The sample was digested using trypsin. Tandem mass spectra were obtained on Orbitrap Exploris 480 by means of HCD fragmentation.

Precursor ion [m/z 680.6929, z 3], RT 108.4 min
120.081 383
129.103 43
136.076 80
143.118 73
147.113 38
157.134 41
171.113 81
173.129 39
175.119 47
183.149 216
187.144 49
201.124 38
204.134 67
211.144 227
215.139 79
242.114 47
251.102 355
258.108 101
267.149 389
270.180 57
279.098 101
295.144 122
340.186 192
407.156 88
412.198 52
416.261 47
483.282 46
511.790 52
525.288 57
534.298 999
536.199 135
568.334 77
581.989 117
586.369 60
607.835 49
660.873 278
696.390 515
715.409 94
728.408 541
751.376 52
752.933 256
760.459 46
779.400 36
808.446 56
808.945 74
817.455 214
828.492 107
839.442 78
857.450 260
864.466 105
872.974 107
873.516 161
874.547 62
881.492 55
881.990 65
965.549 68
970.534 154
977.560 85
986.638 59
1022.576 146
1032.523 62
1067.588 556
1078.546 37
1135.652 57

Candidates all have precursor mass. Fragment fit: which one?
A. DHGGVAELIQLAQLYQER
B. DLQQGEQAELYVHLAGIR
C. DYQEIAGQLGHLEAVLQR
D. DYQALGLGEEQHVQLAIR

Option: C; peptide: DYQEIAGQLGHLEAVLQR.

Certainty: 0.99
What each peak is: y1 at 175.119, y3 at 416.261, y5 at 586.369, y6 at 715.409, y7 at 828.492, y8 at 965.549, y8++ at 483.282, y9 at 1022.576, y9++ at 511.790, y10 at 1135.652, y10++ at 568.334, y12++ at 660.873, y13++ at 696.390, y14++ at 752.933, y15++ at 817.455, y16++ at 881.492, b2 at 279.098, b3 at 407.156, b4 at 536.199, y15-H2O++ at 808.446, y15-NH3++ at 808.945, y16-NH3++ at 872.974, a2 at 251.102, immonium Y at 136.076, y16++ 13C at 881.990